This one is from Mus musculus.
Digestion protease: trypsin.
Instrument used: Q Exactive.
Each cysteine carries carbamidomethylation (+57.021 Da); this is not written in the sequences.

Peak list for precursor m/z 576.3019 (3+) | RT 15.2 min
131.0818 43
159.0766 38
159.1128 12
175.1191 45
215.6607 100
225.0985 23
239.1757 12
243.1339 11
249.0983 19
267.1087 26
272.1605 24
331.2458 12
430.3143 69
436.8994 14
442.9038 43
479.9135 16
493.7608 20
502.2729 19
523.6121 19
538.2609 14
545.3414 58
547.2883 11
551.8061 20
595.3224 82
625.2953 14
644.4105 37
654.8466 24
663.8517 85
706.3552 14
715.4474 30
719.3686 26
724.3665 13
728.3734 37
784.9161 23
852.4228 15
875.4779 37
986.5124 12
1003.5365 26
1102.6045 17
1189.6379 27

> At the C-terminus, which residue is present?
Arginine, written R.

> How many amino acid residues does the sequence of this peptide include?
15 residues in total.

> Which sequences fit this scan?
1. SALEHSVQCAVDVK[Dimethyl]R [good]

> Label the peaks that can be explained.
a2 131.0818; b2 159.0766; y1 175.1191; y3++ 215.6607; internal-HS 225.0985; internal-LE 243.1339; internal-EH-H2O 249.0983; internal-EH 267.1087; b3 272.1605; y2 331.2458; y3 430.3143; y8-NH3++ 493.7608; y8++ 502.2729; y13+++ 523.6121; b5 538.2609; y4 545.3414; y14+++ 547.2883; y9++ 551.8061; y10++ 595.3224; b6 625.2953; y5 644.4105; y11-H2O++ 654.8466; y11++ 663.8517; b7-H2O 706.3552; y6 715.4474; y12-H2O++ 719.3686; b7 724.3665; y12++ 728.3734; y13++ 784.9161; b8 852.4228; y7 875.4779; y8-NH3 986.5124; y8 1003.5365; y9 1102.6045; y10 1189.6379